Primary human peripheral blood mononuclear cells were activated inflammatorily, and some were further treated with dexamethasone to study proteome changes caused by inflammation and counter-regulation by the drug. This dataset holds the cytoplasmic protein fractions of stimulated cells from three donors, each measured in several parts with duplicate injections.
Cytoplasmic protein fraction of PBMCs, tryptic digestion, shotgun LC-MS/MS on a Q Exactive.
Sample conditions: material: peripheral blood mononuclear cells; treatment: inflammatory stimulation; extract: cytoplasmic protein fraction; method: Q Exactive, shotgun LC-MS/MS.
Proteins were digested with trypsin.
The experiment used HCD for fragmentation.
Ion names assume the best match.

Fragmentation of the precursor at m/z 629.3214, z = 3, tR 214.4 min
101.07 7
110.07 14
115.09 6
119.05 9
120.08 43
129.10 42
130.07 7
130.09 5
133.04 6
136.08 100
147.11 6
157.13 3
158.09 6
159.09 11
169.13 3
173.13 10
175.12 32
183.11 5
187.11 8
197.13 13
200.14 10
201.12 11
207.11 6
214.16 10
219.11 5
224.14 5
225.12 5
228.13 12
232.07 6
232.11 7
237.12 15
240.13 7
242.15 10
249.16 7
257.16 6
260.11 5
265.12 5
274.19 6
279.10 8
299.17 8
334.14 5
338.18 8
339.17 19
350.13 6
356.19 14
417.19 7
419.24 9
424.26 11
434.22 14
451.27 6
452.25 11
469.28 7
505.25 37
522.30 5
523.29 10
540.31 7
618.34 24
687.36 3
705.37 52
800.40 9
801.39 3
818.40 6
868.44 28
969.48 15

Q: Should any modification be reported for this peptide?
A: Yes, it carries carbamidomethylation on C14.

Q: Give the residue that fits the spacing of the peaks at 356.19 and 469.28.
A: With a residue mass of 113.08, leucine or isoleucine (L/I) matches the gap of 113.09.

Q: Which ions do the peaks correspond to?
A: y1 +R 175.12, y2 +V 274.19, y3 +C(+57.02) 434.22, y4 +A 505.25, y5 +L 618.34, y6 +S 705.37, y7 +Y 868.44, y8 +T 969.48, b2 +QL 242.15, b3 +N 356.19, b4 +I 469.28, b5 +A 540.31, b7 +YD 818.40, y1-NH3 158.09, y2-NH3 257.16, y3-NH3 417.19, y6-H2O 687.36, b2-H2O 224.14, b2-NH3 225.12, b3-H2O 338.18, b3-NH3 339.17, b4-H2O 451.27, b4-NH3 452.25, b5-H2O 522.30, b5-NH3 523.29, b7-H2O 800.40, b7-NH3 801.39, a1 101.07, a2 214.16, int. VT-CO 173.13, int. VT-H2O 183.11, int. LN-CO 200.14, int. VT 201.12, int. LN 228.13, int. AC(+57.02) 232.07, int. C(+57.02)V-CO 232.11, int. TY-CO 237.12, int. C(+57.02)V 260.11, int. TY 265.12, int. YD 279.10, int. NIA 299.17, int. AYD 350.13, imm(C(cam)) 133.04, imm(Y) 136.08

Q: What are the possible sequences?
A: QLNIAYDVTYSLAC(+57.02)VR 99%